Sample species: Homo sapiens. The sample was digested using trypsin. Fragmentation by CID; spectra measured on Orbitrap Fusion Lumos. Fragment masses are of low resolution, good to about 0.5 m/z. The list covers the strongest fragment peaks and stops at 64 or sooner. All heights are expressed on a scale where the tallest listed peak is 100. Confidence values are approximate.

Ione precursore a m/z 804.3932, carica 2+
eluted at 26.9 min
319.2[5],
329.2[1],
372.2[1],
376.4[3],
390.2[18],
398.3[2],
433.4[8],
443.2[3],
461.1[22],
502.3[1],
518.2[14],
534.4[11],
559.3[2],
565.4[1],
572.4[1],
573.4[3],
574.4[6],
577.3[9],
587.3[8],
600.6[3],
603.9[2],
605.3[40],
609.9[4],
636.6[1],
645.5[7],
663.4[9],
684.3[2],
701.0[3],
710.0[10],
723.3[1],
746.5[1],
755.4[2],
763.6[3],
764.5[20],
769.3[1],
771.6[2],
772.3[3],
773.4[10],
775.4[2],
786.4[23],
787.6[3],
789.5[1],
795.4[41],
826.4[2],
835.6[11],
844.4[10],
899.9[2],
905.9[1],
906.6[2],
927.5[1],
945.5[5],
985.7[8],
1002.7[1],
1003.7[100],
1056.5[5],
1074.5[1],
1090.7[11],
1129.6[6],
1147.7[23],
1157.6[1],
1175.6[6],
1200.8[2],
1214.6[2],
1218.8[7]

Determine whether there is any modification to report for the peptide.
Yes. The peptide carries the following: acetylation on the N-terminus, oxidation on M1 and a TMT 6/10/11-plex tag on K14.

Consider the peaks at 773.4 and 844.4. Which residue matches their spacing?
The interval measures 71.0 and matches alanine (A), residue mass 71.0.

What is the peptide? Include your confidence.
(ac)-M(ox)EAAGSPAATETGK(tmt)
Probability: 99%

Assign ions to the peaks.
y1+ (376.4), y2+ (433.4), y3+ (534.4), y4+ (663.4), y5+ (764.5), y6+ (835.6), y7+ (906.6), y8+ (1003.7), y9+ (1090.7), y10+ (1147.7), y10++ (574.4), y11+ (1218.8), y11++ (609.9), y13++ (710.0), b2+ (319.2), b3+ (390.2), b4+ (461.1), b5+ (518.2), b6+ (605.3), b8+ (773.4), b9+ (844.4), b10+ (945.5), b11+ (1074.5), b12+ (1175.6), y8-H2O+ (985.7), y10-H2O+ (1129.6), y13-H2O++ (701.0), b4-H2O+ (443.2), b6-H2O+ (587.3), b7-H2O+ (684.3), b8-H2O+ (755.4), b10-H2O+ (927.5), b11-H2O+ (1056.5), b13-H2O+ (1214.6), a6+ (577.3), parent-H2O++ (795.4)